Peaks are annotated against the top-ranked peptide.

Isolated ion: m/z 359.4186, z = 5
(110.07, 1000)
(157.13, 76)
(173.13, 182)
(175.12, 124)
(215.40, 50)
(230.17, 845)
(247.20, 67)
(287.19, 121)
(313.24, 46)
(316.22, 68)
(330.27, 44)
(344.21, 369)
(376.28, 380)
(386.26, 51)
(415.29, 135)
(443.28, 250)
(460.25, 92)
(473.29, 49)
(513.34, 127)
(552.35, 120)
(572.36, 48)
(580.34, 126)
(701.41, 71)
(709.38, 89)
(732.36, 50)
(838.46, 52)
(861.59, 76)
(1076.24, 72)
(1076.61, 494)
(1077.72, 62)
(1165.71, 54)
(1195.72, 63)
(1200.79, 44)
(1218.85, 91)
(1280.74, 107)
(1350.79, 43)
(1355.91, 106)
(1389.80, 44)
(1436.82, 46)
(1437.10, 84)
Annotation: {"y1 +K(+229.16)": 376.28, "y2 +H": 513.34, "y7": 1350.79, "b1 +(+229.16)-N": 344.21, "b2 +V": 443.28, "b3 +H": 580.34, "b4 +E": 709.38, "b6 +VK(+229.16)": 1165.71, "b7 +D": 1280.74, "y6-H2O": 1195.72, "a1": 316.22, "a2": 415.29, "a3": 552.35, "K(+229.16)D internal": 473.29, "VK(+229.16)D internal": 572.36, "EVK(+229.16)D internal": 701.41, "H immonium": 110.07, "whole tag": 230.17}
Best hit: (+229.16)-NVHEVK(+229.16)DHK(+229.16)
Confidence in the match: 0.99
Modifications: a TMT 6/10/11-plex tag on the N-terminus, a TMT 6/10/11-plex tag on K6 and a TMT 6/10/11-plex tag on K9
Formula: C71[13C]12H136N19[15N]3O21
Theoretical neutral mass: 1792.0564 Da
Precursor error: +0.1 ppm
Intensity explained: 66%
Cleavages seen: 7 of 8
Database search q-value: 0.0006
From protein: Protein kinase C alpha type (PRKCA, P17252)
Position in protein: 30-38
Precursor neutral mass: 1792.057 Da
Order not shown by the fragments: V5-K6

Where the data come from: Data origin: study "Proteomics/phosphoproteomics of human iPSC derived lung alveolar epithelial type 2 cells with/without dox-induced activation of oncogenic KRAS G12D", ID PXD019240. Material from Homo sapiens was analysed. Experimental condition: strain: iPSC line with NKX2-1 GFP and SFTPC tdTomato reporters; material: iPSC-derived alveolar epithelial type 2 cells; genotype: doxycycline-inducible KRAS G12D in AAVS1; extract: whole proteome; tmt mix: doxycycline vs vehicle. Cleaved with trypsin. Spectra from Q Exactive HF-X. Multiply charged fragments may be listed at their singly charged m/z, since the data were charge-deconvoluted.